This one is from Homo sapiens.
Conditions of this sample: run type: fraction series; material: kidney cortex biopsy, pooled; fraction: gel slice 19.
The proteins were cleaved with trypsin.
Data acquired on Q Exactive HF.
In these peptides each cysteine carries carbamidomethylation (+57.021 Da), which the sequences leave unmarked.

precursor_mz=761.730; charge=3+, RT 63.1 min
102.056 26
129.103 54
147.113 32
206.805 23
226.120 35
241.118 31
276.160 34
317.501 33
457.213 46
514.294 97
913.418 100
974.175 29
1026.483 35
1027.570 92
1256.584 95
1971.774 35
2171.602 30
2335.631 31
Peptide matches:
#1 (+26)-VWSRNEDITEPQSILAAAEK, probability 40%
Annotated peaks:
m/z 102.056: immonium E
m/z 129.103: y1-18
m/z 147.113: y1
m/z 226.120: internal PQ
m/z 276.160: y2
m/z 457.213: b7^2+
m/z 514.294: y10^2+
m/z 913.418: b7
m/z 1026.483: b8
m/z 1027.570: y10
m/z 1256.584: b10